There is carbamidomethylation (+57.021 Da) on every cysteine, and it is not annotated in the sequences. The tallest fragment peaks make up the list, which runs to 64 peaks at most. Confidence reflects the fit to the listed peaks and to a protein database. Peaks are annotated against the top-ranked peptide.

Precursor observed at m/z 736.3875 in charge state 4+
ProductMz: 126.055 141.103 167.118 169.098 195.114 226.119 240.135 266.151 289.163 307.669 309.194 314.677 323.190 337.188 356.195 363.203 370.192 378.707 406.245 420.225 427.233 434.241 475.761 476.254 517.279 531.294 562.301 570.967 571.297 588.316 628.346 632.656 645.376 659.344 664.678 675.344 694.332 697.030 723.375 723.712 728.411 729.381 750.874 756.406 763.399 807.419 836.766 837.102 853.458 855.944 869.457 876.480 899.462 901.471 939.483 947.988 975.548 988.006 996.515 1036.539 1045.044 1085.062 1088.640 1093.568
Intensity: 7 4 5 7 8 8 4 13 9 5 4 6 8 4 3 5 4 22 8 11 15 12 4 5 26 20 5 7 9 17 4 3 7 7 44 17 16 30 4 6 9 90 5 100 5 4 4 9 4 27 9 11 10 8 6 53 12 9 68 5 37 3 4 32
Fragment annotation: 141.10 [a2], 167.12 [internal PP-CO], 169.10 [b2], 195.11 [internal PP], 226.12 [internal PQ], 240.14 [b3], 266.15 [internal PAP], 289.16 [y2], 309.19 [a4], 337.19 [b4], 363.20 [internal PAPP], 406.25 [a5], 420.23 [internal PPPQ], 434.24 [b5], 476.25 [internal PPPPS], 517.28 [internal PPPPQ], 531.29 [b6], 570.97 [y14+++], 571.30 [y14+++ 13C], 628.35 [b7], 664.68 [y17+++], 675.34 [y5], 694.33 [y11++], 697.03 [y18+++], 728.41 [a8], 729.38 [y19+++], 750.87 [y12++], 756.41 [b8], 807.42 [y13++], 836.77 [y22+++], 837.10 [y22+++ 13C], 853.46 [b9], 855.94 [y14++], 899.46 [y15++], 901.47 [y24+++], 939.48 [y16-NH3++], 947.99 [y16++], 988.01 [y17-NH3++], 996.52 [y17++], 1045.04 [y18++], 1085.06 [y19-NH3++], 1093.57 [y19++]
Candidate: APAPPPPQPPPPSPLIPNRTEDKEENR via the M+1 peak [90%]
From protein: Protein cordon-bleu (COBL, O75128) | Protein positions: 335-361 | Precursor neutral mass: 2941.521 Da (M+1 peak) | Order taken from the database: A1-P2, P17-D22, K23-E25, N26-R27

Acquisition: The biological material was derived from Homo sapiens. The peptides come from proteins digested with trypsin. The technique used to fragment the peptides was HCD.